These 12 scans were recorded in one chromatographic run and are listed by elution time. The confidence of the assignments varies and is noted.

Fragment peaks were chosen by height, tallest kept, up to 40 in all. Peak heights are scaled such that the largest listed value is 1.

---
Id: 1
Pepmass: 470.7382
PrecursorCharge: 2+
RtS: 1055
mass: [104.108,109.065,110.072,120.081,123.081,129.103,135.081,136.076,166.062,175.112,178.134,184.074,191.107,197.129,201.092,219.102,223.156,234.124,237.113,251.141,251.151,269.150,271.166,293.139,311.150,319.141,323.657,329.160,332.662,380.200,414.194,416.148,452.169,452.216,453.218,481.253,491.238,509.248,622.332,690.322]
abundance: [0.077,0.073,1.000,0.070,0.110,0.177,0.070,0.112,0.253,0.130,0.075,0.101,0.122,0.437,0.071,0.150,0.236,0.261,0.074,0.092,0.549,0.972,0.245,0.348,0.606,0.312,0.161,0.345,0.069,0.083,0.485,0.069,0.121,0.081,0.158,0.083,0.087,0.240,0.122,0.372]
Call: LHGGGSLHY
Estimated probability: 95%
Other candidates: none found
Precursor error: +5.9 ppm | Backbone bonds with an ion: 5 of 8 | Protein: Neurofilament heavy polypeptide (Nefh, P19246)
Marked peaks: [(319.141, "y2 +HY"), (690.322, "y7"), (414.194, "y8^2 +H"), (251.151, "b2 +LH"), (509.248, "b6"), (622.332, "b7 +L"), (380.200, "b8^2 +H"), (491.238, "b6-18"), (223.156, "a2"), (481.253, "a6"), (110.072, "imm(H)"), (136.076, "imm(Y)")]

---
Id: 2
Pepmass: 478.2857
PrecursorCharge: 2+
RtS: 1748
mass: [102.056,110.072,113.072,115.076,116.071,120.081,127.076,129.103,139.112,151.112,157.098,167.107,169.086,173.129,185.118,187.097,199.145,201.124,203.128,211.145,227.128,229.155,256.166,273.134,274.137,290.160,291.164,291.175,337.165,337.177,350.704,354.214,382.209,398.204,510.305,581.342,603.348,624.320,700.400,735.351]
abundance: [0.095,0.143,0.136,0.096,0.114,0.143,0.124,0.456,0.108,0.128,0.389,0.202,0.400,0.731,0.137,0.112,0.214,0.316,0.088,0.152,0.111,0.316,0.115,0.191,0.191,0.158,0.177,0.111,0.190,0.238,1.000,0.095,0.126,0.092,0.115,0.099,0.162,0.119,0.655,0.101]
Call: GVVPGGGLKAT
Estimated probability: 80%
Other candidates: none found
Marked peaks: [(603.348, "y7"), (700.400, "y8 +P"), (350.704, "y8^2"), (157.098, "b2 +GV"), (256.166, "b3 +V"), (102.056, "y1-18"), (129.103, "a2"), (382.209, "int(PGGGL)"), (510.305, "int(PGGGLK)")]

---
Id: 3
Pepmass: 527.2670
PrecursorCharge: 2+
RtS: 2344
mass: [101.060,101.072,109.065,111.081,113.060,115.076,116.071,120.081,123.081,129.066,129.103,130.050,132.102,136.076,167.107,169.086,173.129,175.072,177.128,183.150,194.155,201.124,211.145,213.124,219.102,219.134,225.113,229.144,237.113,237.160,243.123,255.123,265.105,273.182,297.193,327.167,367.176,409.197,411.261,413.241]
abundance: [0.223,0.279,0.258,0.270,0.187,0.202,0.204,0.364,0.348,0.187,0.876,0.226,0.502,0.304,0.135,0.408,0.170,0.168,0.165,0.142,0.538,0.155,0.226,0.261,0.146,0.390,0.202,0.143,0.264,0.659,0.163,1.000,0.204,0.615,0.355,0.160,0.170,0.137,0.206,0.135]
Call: unidentified

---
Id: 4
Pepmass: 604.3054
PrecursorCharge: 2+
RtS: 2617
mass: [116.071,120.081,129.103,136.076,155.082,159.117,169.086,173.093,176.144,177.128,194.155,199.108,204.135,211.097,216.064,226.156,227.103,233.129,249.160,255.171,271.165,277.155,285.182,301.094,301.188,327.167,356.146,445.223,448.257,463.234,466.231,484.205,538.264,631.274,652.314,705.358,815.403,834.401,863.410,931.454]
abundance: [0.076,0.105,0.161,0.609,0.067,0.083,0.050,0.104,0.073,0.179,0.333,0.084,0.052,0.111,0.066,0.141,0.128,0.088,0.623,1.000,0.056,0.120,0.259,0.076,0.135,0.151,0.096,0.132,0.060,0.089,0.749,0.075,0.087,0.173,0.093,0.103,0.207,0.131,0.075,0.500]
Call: YLPEEQFPKG
Estimated probability: 95%
Other candidates: none found
Precursor error: +3.4 ppm | Backbone bonds with an ion: 6 of 9 | Protein: Sodium/potassium-transporting ATPase subunit alpha-3 (Atp1a3, Q6PIC6)
Marked peaks: [(204.135, "y2 +KG"), (301.188, "y3 +P"), (448.257, "y4 +F"), (705.358, "y6 +EQ"), (834.401, "y7 +E"), (931.454, "y8 +P"), (466.231, "y8^2"), (277.155, "b2 +YL"), (249.160, "a2"), (199.108, "int(PE-28)"), (226.156, "int(PK)"), (227.103, "int(PE)"), (356.146, "int(PEE)"), (484.205, "int(PEEQ)"), (631.274, "int(PEEQF)"), (120.081, "imm(F)"), (136.076, "imm(Y)")]

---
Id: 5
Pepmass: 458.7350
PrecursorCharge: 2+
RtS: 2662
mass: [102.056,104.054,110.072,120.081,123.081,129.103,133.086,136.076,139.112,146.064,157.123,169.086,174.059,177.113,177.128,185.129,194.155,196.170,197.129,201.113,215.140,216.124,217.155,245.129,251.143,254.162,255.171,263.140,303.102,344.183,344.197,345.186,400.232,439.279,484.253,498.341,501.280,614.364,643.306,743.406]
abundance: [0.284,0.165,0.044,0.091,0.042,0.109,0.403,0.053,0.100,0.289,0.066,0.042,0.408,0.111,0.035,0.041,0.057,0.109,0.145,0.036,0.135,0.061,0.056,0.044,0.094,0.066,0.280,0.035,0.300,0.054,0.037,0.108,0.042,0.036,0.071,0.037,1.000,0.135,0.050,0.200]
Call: (+42.01)-MEITPARG
Estimated probability: 90%
Other candidates: none found
Precursor error: +7.7 ppm | Backbone bonds with an ion: 4 of 7 | Protein: General transcription factor IIH subunit 4 (Gtf2h4, O70422)
Marked peaks: [(400.232, "y4"), (501.280, "y5 +T"), (251.143, "y5^2"), (614.364, "y6 +I"), (743.406, "y7 +E"), (174.059, "b1 +(+42.01)-M"), (303.102, "b2 +E"), (484.253, "y5-17"), (146.064, "a1"), (197.129, "int(IT-18)"), (215.140, "int(IT)"), (344.183, "int(EIT)"), (102.056, "imm(E)"), (104.054, "imm(M)")]

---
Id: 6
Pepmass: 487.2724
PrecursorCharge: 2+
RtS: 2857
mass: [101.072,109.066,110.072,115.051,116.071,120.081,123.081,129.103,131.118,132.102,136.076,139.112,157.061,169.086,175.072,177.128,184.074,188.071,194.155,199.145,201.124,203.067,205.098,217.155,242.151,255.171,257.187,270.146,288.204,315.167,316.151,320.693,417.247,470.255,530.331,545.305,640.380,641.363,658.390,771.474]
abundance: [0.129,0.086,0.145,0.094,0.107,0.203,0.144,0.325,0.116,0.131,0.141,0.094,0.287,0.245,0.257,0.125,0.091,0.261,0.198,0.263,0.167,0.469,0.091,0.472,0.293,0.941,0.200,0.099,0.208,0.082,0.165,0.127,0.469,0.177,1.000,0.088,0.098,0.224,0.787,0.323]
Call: SDLQLERI
Estimated probability: 99%
Other candidates: none found
Precursor error: +6.4 ppm | Backbone bonds with an ion: 6 of 7
Marked peaks: [(132.102, "y1 +I"), (288.204, "y2 +R"), (417.247, "y3 +E"), (530.331, "y4 +L"), (658.390, "y5 +Q"), (771.474, "y6 +L"), (203.067, "b2 +SD"), (316.151, "b3 +L"), (640.380, "y5-18"), (641.363, "y5-17"), (320.693, "y5-18^2"), (175.072, "a2"), (242.151, "int(LQ)"), (101.072, "imm(Q)")]

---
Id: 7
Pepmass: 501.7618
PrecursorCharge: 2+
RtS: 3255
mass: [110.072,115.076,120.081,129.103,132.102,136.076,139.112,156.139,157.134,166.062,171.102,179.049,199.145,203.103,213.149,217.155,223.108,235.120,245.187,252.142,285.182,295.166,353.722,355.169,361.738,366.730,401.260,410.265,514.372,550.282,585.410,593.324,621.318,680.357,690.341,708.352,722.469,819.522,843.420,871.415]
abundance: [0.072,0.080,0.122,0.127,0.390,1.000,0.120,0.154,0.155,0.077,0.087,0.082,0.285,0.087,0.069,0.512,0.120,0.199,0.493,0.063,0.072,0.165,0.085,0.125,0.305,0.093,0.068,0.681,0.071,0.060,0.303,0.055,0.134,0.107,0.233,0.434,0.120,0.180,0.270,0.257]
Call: MRYVASYL
Estimated probability: 85%
Other candidates: none found
Precursor error: +8.6 ppm | Backbone bonds with an ion: 4 of 7
Marked peaks: [(132.102, "y1 +L"), (295.166, "y2 +Y"), (550.282, "b4"), (621.318, "b5 +A"), (708.352, "b6 +S"), (871.415, "b7 +Y"), (690.341, "b6-18"), (593.324, "a5"), (680.357, "a6"), (843.420, "a7"), (136.076, "imm(Y)")]

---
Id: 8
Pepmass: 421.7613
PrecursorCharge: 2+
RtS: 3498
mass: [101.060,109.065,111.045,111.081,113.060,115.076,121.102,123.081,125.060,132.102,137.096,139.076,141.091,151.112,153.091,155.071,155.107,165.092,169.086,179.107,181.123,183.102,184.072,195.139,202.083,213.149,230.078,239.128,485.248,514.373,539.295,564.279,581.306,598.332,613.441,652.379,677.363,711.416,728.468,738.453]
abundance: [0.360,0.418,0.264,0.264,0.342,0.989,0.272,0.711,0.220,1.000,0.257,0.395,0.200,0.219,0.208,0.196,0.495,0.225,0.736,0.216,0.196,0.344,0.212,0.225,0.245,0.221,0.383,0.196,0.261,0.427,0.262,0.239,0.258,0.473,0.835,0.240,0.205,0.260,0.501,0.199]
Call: NDVRLLL
Estimated probability: 90%
Other candidates: none found
Precursor error: +7.0 ppm | Backbone bonds with an ion: 6 of 6
Marked peaks: [(132.102, "y1 +L"), (514.373, "y4 +RLL"), (613.441, "y5 +V"), (728.468, "y6 +D"), (230.078, "b2 +ND"), (485.248, "b4 +VR"), (598.332, "b5 +L"), (711.416, "b6 +L"), (581.306, "b5-17"), (202.083, "a2")]

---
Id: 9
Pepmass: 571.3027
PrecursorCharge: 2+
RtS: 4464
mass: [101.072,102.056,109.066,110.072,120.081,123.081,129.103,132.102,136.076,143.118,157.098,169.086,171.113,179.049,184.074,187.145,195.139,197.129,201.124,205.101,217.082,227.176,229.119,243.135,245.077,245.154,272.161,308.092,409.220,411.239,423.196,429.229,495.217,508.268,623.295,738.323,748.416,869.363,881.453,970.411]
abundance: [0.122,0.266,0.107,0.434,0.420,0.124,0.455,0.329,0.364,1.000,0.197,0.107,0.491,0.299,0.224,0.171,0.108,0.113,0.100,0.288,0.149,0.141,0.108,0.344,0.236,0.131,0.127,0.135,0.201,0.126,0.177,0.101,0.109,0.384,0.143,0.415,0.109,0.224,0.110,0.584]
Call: LGHTPFLDEL
Estimated probability: 80%
Other candidates: none found
Marked peaks: [(132.102, "y1 +L"), (171.113, "b2 +LG"), (409.220, "b4 +HT"), (881.453, "b8"), (243.135, "y2-18"), (748.416, "b7-18"), (143.118, "a2"), (102.056, "imm(E)"), (110.072, "imm(H)"), (120.081, "imm(F)")]

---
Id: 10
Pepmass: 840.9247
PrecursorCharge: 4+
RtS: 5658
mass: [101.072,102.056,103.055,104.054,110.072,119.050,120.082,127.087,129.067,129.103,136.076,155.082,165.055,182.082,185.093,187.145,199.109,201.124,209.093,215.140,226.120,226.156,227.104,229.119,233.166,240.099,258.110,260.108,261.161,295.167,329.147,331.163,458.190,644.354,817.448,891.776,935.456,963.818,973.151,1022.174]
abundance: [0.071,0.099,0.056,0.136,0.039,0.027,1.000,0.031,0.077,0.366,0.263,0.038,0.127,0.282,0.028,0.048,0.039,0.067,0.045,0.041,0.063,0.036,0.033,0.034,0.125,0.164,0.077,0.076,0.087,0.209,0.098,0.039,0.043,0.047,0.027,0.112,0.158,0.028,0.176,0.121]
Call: not identified

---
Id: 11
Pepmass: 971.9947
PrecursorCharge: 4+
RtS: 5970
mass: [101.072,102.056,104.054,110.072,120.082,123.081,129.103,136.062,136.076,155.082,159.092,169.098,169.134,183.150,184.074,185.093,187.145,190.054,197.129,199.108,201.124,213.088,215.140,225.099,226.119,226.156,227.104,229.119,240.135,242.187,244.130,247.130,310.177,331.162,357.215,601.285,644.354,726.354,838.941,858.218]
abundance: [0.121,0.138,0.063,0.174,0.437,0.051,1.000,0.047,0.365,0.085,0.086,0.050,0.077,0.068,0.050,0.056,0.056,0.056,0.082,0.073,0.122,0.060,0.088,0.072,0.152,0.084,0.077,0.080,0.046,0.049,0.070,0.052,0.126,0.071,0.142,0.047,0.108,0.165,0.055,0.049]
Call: unidentified

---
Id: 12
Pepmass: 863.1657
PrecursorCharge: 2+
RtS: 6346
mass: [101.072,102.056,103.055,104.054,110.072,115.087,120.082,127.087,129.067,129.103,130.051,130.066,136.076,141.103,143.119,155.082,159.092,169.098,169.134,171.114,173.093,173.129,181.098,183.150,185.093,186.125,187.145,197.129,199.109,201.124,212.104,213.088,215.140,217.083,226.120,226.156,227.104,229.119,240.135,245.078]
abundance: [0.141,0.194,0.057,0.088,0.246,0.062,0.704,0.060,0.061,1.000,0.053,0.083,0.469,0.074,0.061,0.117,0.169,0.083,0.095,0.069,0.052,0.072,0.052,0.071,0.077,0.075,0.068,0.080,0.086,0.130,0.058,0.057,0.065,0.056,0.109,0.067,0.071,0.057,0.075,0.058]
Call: no reliable match

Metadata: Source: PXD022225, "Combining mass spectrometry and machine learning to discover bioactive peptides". The analysed material came from Mus musculus. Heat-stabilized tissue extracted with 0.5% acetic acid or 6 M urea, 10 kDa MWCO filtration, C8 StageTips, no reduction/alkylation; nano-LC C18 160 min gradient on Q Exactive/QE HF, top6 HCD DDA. Sample conditions: material: brain; strain: C57BL/KS; genotype: Lepr db/+; health: lean control; time: age 15 weeks. Digestion protocol: none (no protease). The fragments were produced by HCD.